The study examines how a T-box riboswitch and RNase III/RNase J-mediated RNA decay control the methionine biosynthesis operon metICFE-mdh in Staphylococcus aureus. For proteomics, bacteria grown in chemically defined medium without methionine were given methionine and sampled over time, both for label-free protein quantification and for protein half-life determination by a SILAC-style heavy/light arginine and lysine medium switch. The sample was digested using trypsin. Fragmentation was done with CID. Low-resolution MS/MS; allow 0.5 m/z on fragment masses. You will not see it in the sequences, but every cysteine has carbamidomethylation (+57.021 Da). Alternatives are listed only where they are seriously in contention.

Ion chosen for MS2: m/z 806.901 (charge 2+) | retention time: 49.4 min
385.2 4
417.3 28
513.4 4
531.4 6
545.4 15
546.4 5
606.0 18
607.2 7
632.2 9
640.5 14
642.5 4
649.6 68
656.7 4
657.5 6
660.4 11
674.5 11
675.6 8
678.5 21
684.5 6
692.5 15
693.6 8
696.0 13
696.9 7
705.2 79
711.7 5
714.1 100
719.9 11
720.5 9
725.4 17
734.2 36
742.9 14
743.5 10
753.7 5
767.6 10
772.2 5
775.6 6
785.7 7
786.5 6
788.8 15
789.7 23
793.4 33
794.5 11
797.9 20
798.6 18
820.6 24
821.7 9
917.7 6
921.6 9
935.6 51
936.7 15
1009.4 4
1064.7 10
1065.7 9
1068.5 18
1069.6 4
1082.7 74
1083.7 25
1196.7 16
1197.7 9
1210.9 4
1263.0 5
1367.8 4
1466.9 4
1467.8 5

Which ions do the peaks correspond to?
417.3 -> y4, 545.4 -> y5 +K, 692.5 -> y6 +F, 820.6 -> y7 +Q, 935.6 -> y8 +D, 1082.7 -> y9 +F, 1210.9 -> y10 +K, 606.0 -> y10++, 649.6 -> y11++ +S, 714.1 -> y12++ +E, 531.4 -> b5, 678.5 -> b6 +F, 793.4 -> b7 +D, 921.6 -> b8 +Q, 1068.5 -> b9 +F, 1196.7 -> b10 +K, 1367.8 -> b12 +GN, 684.5 -> b12++, 1466.9 -> b13 +V, 734.2 -> b13++, 674.5 -> y6-H2O, 917.7 -> y8-H2O, 1064.7 -> y9-H2O, 640.5 -> y11-H2O++, 705.2 -> y12-H2O++, 385.2 -> b4-H2O, 513.4 -> b5-H2O, 660.4 -> b6-H2O, 775.6 -> b7-H2O, 797.9 -> precursor-H2O++, 546.4 -> y5 isotope, 693.6 -> y6 isotope, 794.5 -> b7 isotope, 821.7 -> y7 isotope, 936.7 -> y8 isotope, 1069.6 -> b9 isotope, 1083.7 -> y9 isotope, 1197.7 -> b10 isotope

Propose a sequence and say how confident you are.
ADESKFDQFKGNVK - confident

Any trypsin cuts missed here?
Yes: after K5 and K10 (2 in all).